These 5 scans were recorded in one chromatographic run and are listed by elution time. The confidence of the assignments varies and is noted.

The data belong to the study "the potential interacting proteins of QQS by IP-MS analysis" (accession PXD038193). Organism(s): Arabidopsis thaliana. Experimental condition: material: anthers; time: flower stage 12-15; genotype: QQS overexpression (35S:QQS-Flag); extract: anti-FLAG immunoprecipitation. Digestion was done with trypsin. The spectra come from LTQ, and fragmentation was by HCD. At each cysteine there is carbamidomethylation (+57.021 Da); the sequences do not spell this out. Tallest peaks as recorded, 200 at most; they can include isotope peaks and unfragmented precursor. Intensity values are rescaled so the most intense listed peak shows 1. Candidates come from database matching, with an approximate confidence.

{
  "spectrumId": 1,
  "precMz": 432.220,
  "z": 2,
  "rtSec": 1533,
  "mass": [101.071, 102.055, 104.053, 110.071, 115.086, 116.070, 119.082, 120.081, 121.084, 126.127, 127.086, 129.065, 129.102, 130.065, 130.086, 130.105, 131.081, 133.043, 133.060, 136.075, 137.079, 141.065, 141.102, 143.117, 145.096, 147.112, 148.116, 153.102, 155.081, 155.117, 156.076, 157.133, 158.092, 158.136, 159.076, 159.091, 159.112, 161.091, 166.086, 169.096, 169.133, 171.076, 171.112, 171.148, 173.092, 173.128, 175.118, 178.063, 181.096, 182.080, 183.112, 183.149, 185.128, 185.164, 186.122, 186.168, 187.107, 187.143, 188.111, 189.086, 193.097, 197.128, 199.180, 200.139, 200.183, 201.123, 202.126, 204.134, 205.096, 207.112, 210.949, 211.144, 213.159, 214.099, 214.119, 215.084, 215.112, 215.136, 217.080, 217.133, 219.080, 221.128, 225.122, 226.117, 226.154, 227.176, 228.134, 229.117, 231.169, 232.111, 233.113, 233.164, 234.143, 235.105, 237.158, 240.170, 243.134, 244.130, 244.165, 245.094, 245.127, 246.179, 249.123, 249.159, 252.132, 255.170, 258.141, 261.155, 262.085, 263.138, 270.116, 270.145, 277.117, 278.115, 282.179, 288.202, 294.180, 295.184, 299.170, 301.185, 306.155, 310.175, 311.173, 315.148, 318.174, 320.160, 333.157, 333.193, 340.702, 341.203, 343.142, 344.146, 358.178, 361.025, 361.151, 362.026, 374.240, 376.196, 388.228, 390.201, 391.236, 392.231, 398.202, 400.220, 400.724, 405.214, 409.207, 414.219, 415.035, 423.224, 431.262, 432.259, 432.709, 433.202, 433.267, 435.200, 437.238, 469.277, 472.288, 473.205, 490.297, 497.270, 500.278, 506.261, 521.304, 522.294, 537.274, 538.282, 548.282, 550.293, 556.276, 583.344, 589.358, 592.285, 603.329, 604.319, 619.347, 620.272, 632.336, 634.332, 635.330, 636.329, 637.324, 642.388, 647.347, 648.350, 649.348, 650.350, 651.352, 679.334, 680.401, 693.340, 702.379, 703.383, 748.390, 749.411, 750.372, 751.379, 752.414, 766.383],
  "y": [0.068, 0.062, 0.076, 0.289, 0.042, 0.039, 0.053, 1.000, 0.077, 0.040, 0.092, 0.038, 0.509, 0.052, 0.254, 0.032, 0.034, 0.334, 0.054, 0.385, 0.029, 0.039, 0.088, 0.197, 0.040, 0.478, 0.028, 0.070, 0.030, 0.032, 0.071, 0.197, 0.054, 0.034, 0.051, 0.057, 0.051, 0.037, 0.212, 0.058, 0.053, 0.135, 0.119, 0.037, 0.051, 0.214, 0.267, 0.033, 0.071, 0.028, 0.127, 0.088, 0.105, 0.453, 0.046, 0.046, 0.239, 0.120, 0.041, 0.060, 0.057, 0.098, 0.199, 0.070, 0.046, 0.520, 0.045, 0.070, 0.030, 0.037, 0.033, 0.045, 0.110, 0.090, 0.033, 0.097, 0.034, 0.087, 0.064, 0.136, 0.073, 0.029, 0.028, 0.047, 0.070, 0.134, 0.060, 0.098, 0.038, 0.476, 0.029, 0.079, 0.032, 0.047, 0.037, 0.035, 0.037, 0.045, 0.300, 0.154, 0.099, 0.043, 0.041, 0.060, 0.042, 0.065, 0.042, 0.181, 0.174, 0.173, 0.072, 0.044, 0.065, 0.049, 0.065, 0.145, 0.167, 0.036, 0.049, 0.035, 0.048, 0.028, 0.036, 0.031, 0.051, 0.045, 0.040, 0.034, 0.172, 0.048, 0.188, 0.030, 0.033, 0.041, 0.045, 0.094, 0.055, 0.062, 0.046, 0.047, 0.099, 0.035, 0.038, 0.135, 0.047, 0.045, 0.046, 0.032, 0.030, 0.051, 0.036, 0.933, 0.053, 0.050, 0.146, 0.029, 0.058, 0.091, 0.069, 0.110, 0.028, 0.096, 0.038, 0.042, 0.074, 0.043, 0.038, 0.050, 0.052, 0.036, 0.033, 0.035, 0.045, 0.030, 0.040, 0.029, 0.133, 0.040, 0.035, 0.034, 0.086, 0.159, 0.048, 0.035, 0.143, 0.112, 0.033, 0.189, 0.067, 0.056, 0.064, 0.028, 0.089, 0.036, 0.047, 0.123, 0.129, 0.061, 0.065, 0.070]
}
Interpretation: PM[Oxidation]IDFPK
Confidence in the match: 0.70
Competing matches: another sequence or form (0.30)
Identified fragments:
104.05: immonium M
120.08: immonium F
121.08: immonium F M+1
129.10: y1-H2O
130.09: y1-NH3
130.11: y1-H2O M+1
147.11: y1
148.12: y1 M+1
181.10: b2-CH4SO
226.15: y2-H2O
244.17: y2
245.09: b2
294.18: b3-CH4SO
295.18: b3-CH4SO M+1
310.18: y5++
358.18: b3
391.24: y3
400.22: precursor-CH4SO++
400.72: precursor-CH4SO++ M+1
409.21: b4-CH4SO
473.21: b4
506.26: y4
556.28: b5-CH4SO
619.35: y5
620.27: b5
702.38: y6-CH4SO
703.38: y6-CH4SO M+1
766.38: y6

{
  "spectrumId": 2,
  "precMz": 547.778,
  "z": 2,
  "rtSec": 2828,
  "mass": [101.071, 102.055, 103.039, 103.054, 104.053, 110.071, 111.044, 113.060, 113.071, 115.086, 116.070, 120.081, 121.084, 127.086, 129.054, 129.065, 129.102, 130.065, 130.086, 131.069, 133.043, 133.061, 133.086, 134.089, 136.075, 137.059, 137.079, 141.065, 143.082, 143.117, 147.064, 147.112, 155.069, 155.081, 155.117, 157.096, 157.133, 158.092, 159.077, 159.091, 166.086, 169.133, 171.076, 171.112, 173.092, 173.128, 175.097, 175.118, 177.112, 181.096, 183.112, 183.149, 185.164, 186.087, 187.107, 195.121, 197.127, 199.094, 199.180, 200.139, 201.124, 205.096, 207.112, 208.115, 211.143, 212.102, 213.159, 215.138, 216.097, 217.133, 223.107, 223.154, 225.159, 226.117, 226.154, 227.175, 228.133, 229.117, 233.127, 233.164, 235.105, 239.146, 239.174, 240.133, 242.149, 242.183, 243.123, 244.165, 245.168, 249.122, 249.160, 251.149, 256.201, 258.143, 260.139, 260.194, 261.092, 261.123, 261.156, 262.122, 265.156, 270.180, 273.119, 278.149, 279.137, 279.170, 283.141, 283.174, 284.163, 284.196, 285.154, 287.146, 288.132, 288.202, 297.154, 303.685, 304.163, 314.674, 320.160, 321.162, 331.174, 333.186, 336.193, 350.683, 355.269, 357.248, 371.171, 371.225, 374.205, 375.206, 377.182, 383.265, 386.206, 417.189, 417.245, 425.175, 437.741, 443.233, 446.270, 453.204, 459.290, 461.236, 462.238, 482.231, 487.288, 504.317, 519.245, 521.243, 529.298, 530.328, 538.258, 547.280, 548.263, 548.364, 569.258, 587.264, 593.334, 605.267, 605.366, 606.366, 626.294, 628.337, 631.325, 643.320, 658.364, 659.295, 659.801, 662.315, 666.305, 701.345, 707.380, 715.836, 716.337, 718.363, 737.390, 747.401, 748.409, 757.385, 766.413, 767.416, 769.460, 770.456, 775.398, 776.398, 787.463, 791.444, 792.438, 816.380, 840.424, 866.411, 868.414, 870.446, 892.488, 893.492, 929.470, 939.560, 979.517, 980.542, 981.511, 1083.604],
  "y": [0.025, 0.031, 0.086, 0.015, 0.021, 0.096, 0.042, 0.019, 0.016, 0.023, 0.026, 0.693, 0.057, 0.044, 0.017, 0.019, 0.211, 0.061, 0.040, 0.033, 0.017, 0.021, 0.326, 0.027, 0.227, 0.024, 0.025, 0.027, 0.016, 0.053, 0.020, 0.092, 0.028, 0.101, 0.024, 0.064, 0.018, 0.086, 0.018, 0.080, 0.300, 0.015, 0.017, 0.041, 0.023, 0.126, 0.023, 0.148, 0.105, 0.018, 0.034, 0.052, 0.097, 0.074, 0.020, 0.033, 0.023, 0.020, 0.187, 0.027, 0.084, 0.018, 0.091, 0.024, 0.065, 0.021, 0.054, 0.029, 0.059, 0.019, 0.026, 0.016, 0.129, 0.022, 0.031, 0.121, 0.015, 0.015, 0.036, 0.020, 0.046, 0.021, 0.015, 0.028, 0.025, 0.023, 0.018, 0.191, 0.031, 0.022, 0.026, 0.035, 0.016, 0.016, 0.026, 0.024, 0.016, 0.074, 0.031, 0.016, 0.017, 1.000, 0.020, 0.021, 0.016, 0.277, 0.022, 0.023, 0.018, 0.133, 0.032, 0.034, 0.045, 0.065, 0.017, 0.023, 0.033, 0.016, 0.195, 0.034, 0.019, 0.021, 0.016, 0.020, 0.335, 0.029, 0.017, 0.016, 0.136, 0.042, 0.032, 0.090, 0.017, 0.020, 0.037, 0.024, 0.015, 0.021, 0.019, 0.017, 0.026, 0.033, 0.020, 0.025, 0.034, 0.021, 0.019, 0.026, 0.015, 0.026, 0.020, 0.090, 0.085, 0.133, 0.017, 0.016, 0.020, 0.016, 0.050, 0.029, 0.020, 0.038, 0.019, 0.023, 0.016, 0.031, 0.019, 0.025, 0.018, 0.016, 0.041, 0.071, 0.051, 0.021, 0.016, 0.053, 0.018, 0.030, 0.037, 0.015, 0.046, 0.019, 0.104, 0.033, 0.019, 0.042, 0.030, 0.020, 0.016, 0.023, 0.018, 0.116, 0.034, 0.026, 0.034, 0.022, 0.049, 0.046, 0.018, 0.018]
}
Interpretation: LPYLSSGGPGF
Confidence in the match: 0.95
Calculated monoisotopic mass: 1093.5444 Da
Matched intensity: 21%
Order not fixed by the main ion series: L1-P2, S5-G7
Identified fragments:
120.08: immonium F
121.08: immonium F M+1
136.08: immonium Y
137.08: immonium Y M+1
166.09: y1
183.15: a2
205.10: y2-H2O
211.14: b2
212.10: int. GGP
223.11: y2
320.16: y3
321.16: y3 M+1
374.21: b3
375.21: b3 M+1
377.18: y4
461.24: int. PYLS
462.24: int. PYLS M+1
487.29: b4
747.40: a8
748.41: a8 M+1
757.39: b8-H2O
775.40: b8
776.40: b8 M+1
929.47: b10

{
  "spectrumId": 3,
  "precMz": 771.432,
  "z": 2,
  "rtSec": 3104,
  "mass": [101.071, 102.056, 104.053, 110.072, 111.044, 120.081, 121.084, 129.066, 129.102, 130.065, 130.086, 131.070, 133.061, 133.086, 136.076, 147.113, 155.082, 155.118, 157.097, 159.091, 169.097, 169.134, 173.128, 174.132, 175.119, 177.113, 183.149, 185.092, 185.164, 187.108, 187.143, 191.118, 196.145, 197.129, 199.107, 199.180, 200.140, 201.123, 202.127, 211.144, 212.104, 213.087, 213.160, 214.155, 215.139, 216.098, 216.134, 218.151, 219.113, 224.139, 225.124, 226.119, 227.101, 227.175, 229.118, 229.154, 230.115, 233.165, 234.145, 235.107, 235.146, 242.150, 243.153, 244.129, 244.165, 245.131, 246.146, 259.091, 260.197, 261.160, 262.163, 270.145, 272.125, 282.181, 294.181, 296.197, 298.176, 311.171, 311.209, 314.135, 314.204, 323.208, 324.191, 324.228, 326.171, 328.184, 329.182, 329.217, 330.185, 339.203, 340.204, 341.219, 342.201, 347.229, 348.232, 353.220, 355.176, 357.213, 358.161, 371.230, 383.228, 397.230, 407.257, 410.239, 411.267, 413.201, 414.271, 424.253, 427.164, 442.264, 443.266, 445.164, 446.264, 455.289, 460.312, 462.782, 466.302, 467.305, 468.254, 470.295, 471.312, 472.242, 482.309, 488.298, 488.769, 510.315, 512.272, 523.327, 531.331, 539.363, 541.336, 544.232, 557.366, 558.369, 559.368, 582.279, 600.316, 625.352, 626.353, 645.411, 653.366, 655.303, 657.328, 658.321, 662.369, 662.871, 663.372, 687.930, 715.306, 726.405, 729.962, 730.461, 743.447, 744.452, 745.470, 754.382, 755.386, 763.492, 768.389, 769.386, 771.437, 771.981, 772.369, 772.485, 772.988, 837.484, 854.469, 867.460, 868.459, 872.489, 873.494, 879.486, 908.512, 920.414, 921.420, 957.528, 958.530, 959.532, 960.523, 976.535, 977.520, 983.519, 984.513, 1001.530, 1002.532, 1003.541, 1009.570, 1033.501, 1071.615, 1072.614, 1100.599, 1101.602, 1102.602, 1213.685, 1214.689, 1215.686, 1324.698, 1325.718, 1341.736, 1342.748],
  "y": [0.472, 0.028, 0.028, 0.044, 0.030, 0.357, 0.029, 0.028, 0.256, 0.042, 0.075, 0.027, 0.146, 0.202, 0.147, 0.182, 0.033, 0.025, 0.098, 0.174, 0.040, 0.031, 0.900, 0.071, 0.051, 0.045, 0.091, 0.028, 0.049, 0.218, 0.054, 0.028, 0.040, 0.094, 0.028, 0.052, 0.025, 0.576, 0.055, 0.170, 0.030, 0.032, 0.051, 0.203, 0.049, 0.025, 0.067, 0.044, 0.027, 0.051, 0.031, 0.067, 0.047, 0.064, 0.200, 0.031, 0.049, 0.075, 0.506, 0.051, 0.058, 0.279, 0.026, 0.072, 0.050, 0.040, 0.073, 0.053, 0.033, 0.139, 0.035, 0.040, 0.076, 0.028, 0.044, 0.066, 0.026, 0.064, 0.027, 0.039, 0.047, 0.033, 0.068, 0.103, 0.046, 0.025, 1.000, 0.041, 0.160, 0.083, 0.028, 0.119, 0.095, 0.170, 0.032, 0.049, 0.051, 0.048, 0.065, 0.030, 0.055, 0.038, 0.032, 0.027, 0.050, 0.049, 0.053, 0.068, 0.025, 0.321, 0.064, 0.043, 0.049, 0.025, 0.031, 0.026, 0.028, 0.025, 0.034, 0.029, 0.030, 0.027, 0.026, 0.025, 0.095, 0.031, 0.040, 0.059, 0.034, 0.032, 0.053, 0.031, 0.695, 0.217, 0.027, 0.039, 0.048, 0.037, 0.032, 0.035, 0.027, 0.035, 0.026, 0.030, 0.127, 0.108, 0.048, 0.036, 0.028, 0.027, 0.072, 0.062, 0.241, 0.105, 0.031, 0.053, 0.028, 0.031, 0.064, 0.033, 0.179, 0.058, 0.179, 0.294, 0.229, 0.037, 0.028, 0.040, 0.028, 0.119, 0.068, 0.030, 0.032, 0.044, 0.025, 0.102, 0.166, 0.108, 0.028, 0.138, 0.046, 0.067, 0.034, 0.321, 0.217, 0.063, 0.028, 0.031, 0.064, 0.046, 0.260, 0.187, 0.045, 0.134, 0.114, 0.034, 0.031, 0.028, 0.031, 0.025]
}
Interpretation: SIQLVEEWPLISK
Confidence in the match: 0.99
Calculated monoisotopic mass: 1540.8501 Da
Matched intensity: 59%
Order not fixed by the main ion series: S1-I2
Identified fragments:
101.07: immonium Q
102.06: immonium E
129.10: y1-H2O
130.09: y1-NH3
147.11: y1
159.09: immonium W
173.13: a2
174.13: a2 M+1
183.15: int. PL-CO
185.16: int. LV-CO
199.18: int. LI-CO
201.12: b2
202.13: b2 M+1
211.14: int. PL
213.16: int. LV
214.16: int. IQ-CO
216.13: y2-H2O
227.18: int. LI
229.12: int. VE
234.15: y2
235.15: y2 M+1
242.15: int. IQ
243.15: int. IQ M+1
259.09: int. EE
311.17: b3-H2O
324.19: int. LVE-H2O
324.23: int. PLI
329.18: b3
329.22: y3-H2O
330.19: b3 M+1
341.22: int. QLV
342.20: int. LVE
347.23: y3
348.23: y3 M+1
358.16: int. VEE
414.27: a4
424.25: b4-H2O
442.26: b4
443.27: b4 M+1
460.31: y4
523.33: b5-H2O
541.34: b5
557.37: y5
558.37: y5 M+1
559.37: y5 M+2
662.37: y11-H2O++
662.87: y11-H2O++ M+1
663.37: y11-H2O++ M+2
743.45: y6
744.45: y6 M+1
771.44: precursor++
854.47: y7-H2O
872.49: y7
873.49: y7 M+1
983.52: y8-H2O
1001.53: y8
1002.53: y8 M+1
1003.54: y8 M+2
1100.60: y9
1101.60: y9 M+1
1102.60: y9 M+2
1213.69: y10
1214.69: y10 M+1
1215.69: y10 M+2
1341.74: y11
1342.75: y11 M+1

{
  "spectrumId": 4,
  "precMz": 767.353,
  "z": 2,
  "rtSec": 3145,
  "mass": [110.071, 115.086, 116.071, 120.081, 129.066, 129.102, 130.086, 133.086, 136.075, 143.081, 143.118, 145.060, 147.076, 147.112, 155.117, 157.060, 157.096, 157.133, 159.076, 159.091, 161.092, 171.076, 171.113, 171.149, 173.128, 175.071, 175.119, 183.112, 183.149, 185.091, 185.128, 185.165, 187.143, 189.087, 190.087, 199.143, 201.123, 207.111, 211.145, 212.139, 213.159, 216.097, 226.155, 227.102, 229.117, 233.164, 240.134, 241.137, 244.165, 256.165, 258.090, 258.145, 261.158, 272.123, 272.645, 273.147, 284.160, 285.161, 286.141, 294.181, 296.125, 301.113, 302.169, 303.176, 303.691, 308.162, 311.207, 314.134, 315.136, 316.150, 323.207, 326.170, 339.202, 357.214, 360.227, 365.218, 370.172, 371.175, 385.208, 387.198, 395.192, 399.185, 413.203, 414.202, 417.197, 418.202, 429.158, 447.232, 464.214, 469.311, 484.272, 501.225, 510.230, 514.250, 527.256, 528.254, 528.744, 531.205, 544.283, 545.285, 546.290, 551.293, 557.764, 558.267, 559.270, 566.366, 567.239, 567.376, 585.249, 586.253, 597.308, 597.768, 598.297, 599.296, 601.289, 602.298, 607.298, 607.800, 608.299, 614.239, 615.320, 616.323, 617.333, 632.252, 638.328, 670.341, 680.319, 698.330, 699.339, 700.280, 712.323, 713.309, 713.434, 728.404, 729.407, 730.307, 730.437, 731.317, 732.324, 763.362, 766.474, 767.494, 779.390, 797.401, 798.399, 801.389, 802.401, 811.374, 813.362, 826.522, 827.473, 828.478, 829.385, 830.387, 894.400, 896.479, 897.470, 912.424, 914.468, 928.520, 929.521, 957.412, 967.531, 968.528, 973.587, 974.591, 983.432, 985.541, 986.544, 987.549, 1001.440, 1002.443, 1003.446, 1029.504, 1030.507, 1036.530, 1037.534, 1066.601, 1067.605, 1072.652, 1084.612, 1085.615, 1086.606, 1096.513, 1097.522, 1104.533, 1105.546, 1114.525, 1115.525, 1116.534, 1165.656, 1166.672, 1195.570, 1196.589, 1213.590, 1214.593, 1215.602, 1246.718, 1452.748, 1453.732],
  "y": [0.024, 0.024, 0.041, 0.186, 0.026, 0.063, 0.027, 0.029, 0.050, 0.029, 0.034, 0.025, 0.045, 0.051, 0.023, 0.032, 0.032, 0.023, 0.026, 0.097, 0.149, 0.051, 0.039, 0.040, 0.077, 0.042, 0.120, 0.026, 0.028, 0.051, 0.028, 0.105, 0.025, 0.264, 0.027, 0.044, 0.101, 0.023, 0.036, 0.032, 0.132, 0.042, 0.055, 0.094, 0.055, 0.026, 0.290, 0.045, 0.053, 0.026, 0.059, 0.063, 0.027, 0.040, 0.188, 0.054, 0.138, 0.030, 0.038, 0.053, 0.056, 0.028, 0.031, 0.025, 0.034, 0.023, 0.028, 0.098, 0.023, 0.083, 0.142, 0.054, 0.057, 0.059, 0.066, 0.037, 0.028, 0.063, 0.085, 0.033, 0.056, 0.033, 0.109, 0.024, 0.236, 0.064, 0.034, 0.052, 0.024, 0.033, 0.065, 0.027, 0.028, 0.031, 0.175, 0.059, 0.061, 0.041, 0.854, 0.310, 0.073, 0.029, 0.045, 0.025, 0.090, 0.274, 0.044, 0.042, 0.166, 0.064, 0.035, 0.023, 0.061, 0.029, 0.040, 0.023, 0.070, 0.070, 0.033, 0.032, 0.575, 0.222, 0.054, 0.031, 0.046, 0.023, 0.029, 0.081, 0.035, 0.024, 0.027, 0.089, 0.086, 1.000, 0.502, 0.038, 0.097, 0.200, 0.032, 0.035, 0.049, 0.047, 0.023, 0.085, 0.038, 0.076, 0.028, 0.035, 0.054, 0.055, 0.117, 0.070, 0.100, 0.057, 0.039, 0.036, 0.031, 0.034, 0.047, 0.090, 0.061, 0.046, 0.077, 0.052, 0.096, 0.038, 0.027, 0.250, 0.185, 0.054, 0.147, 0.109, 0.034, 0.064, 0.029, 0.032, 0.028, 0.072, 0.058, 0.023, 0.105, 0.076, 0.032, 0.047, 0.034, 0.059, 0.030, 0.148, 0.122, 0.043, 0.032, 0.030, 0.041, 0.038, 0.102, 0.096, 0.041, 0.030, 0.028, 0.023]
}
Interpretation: SSSGWDLYSWAFK
Confidence in the match: 0.90
Calculated monoisotopic mass: 1532.6936 Da
Matched intensity: 7%
Order not fixed by the main ion series: S3-W5
Identified fragments:
120.08: immonium F
129.10: y1-H2O
130.09: y1-NH3
136.08: immonium Y
147.08: a2
147.11: y1
157.06: b2-H2O
159.09: immonium W
175.07: b2
294.18: y2
301.11: b4-H2O
365.22: y3
551.29: y4
638.33: y5
680.32: y11++
801.39: y6
914.47: y7
1029.50: y8
1030.51: y8 M+1

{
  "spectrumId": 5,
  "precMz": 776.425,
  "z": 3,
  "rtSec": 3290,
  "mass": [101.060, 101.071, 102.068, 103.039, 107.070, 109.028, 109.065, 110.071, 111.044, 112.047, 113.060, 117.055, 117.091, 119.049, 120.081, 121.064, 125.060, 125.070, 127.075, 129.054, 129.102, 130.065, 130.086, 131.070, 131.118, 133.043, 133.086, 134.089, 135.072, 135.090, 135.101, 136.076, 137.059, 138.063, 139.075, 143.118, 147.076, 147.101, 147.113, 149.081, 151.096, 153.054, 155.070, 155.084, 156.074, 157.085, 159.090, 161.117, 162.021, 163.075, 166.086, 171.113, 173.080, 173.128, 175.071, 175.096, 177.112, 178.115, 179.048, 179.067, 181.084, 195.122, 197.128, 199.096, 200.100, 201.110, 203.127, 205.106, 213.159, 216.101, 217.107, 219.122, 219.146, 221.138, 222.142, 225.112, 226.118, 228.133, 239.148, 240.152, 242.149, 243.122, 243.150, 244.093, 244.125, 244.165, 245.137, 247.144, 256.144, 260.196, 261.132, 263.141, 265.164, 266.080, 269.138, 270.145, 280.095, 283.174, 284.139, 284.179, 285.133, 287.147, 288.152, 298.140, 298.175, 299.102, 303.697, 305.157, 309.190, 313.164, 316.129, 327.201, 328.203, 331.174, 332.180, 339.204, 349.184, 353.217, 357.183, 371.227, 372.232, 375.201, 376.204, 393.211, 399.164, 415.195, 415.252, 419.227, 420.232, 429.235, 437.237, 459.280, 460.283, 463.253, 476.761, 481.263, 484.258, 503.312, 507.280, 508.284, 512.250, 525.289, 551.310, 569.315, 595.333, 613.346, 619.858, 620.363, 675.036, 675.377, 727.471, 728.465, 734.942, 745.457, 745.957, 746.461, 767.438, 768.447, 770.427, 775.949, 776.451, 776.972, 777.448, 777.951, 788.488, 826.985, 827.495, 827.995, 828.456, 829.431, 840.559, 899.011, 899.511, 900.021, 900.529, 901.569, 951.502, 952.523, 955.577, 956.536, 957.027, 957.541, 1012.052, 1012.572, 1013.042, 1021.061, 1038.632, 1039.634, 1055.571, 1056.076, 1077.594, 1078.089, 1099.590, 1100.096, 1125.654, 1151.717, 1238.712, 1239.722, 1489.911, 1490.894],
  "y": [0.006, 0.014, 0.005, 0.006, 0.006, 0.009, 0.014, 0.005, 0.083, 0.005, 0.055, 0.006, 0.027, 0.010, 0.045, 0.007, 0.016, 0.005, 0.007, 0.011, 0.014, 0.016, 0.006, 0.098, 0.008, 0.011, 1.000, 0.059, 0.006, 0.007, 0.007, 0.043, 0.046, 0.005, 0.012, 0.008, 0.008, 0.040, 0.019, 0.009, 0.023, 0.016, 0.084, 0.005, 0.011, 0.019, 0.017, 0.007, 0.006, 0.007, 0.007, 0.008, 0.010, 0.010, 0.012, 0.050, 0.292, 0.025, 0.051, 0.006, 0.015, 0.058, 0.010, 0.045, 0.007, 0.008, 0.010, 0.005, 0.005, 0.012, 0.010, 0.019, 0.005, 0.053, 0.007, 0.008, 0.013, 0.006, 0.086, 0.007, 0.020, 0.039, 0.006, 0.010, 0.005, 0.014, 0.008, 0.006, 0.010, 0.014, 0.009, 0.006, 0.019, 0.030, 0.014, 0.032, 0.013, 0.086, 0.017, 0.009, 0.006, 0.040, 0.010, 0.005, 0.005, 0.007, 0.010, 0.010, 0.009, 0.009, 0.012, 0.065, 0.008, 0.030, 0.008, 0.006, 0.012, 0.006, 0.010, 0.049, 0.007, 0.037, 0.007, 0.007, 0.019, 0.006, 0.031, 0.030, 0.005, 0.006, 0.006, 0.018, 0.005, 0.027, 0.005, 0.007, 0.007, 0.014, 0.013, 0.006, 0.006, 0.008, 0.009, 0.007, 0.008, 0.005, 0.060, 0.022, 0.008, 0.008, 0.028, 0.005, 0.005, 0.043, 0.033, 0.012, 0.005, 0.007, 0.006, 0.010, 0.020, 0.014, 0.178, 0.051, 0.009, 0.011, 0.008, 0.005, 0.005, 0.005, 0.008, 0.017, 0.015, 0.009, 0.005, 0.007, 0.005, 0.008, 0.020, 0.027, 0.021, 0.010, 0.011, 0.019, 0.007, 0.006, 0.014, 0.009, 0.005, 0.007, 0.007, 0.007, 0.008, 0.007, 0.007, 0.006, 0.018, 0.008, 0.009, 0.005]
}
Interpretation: SSLQDGSYPQLLHLASLSGILK
Confidence in the match: 0.90
Calculated monoisotopic mass: 2326.2533 Da
Matched intensity: 9%
Order not fixed by the main ion series: L3-Q4, G6-S7, P9-L11, A15-I20
Identified fragments:
101.07: immonium Q
110.07: immonium H
129.10: y1-H2O
130.09: y1-NH3
136.08: immonium Y
147.08: a2
147.11: y1
175.07: b2
260.20: y2
270.15: b3-H2O
745.46: y14++
745.96: y14++ M+1
746.46: y14++ M+2
770.43: precursor-H2O+++
788.49: y8
826.99: y15++
827.50: y15++ M+1
828.00: y15++ M+2
899.01: y17++
899.51: y17++ M+1
901.57: y9
956.54: y18++
1012.05: y19-NH3++
1038.63: y10
1039.63: y10 M+1
1151.72: y11
1489.91: y14